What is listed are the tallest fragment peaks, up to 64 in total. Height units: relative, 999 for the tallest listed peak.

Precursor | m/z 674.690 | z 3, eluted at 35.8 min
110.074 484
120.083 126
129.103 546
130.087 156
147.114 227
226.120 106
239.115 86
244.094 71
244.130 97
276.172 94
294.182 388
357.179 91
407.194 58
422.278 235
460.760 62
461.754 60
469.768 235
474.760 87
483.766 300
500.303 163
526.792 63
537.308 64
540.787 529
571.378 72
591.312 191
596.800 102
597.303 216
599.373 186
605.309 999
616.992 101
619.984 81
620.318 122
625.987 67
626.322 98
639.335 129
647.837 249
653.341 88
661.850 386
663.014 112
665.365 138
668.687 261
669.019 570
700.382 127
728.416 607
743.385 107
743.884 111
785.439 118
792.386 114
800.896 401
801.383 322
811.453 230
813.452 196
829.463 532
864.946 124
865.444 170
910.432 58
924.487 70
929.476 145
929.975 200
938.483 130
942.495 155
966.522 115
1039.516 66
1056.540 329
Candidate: RVLMVETHNEIYDKFK
P(correct): 0.99
Modifications: none
Chemical formula: C91H144N24O26S
Share of listed intensity explained: 81%
Bonds covered: 12 of 15
Protein: Transforming growth factor beta-1 proprotein (TGFB1, P01137)
Position in protein: 110-125
Taxon: Homo sapiens
Peak assignments:
110.074 484 imm. H
120.083 126 imm. F
129.103 546 y1-18
130.087 156 y1-17
147.114 227 y1
226.120 106 n/a
239.115 86 internal TH
244.094 71 internal NE
244.130 97 internal DK
276.172 94 y2-18
294.182 388 y2
357.179 91 internal NEI
407.194 58 internal YDK
422.278 235 y3
460.760 62 n/a
461.754 60 n/a
469.768 235 n/a
474.760 87 b8-18(2+)
483.766 300 b8(2+)
500.303 163 b4
526.792 63 n/a
537.308 64 y4
540.787 529 b9(2+)
571.378 72 a5
591.312 191 n/a
596.800 102 b10-17(2+)
597.303 216 y9(2+)
599.373 186 b5
605.309 999 b10(2+)
616.992 101 n/a
619.984 81 n/a
620.318 122 n/a
625.987 67 n/a
626.322 98 n/a
639.335 129 n/a
647.837 249 n/a
653.341 88 b11-17(2+)
661.850 386 b11(2+)
663.014 112 n/a
665.365 138 n/a
668.687 261 precursor-18(3+)
669.019 570 precursor-17(3+)
700.382 127 n/a
728.416 607 b6
743.385 107 b12(2+)
743.884 111 b12(2+) isotope
785.439 118 n/a
792.386 114 b13-17(2+)
800.896 401 b13(2+)
801.383 322 n/a
811.453 230 b7-18
813.452 196 y6
829.463 532 b7
864.946 124 b14(2+)
865.444 170 b14(2+) isotope
910.432 58 n/a
924.487 70 y7-18
929.476 145 b15-18(2+)
929.975 200 b15-18(2+) isotope
938.483 130 b15(2+)
942.495 155 y7
966.522 115 b8
1039.516 66 y8-17
1056.540 329 y8

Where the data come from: Taxon: Homo sapiens. MS2 fragmentation method: HCD.